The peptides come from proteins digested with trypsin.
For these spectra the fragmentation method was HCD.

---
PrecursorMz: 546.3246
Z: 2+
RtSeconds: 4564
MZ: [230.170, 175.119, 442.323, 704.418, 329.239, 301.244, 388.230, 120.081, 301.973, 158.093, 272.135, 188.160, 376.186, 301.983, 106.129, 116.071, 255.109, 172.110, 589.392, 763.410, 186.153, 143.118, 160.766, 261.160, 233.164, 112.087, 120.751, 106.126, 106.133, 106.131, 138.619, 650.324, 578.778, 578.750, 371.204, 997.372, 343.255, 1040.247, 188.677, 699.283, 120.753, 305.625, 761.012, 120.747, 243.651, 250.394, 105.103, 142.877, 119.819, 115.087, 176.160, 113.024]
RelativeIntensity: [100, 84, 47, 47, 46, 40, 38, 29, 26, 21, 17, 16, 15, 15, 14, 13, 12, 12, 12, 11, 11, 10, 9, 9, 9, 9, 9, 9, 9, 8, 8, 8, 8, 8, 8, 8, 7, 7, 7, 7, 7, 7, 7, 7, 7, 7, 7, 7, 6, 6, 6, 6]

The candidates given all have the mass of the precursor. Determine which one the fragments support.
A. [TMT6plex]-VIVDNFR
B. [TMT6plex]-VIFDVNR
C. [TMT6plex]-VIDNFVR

[TMT6plex]-VIFDVNR (B). Compare the matched b and y ions: 5 for A, 8 for B and 5 for C.

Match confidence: strong
What each peak is: Imm-R-NH3 = 112.087 | Imm-F = 120.081 | y1-NH3 = 158.093 | y1 = 175.119 | tag ion = 230.170 | int(IF-CO) = 233.164 | int(IF) = 261.160 | y2-NH3 = 272.135 | a1 = 301.244 | b1 = 329.239 | y3-NH3 = 371.204 | int(IFD) = 376.186 | y3 = 388.230 | b2 = 442.323 | b3 = 589.392 | y5 = 650.324 | b4 = 704.418 | y6 = 763.410